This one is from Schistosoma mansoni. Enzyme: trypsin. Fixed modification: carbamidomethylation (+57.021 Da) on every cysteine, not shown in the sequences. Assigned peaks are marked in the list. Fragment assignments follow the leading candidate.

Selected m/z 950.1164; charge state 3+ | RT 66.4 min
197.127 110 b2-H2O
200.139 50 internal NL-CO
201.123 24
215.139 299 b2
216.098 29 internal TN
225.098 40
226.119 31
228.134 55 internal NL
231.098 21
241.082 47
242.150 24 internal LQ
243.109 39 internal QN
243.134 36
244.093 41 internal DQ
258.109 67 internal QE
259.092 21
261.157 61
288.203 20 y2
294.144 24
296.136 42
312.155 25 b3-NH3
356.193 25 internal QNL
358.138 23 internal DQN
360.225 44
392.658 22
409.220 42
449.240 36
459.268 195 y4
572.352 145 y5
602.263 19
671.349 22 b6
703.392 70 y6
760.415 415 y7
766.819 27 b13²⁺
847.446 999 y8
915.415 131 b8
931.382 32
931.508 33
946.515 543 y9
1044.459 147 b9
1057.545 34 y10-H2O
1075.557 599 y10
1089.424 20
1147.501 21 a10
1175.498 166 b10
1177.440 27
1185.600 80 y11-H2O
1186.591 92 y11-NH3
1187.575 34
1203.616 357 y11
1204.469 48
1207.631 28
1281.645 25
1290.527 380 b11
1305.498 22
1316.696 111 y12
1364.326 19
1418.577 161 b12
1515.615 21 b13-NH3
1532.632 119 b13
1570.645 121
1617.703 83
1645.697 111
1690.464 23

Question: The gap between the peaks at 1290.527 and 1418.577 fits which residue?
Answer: The two peaks differ by 128.050; this matches glutamine (Q), residue mass 128.059.

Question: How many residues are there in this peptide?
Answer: It has 25 residues.

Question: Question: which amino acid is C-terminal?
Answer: Arginine, written R.

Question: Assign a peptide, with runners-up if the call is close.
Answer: ITNDAREDEMDQNLQEVSGMIGNLR - 99%

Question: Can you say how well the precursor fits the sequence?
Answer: m/z (calc) = 950.1115; error = +5.1 ppm.

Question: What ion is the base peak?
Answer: The signal at m/z 847.446 corresponds to y8, namely the last 8 residues (SGMIGNLR), charge 1+.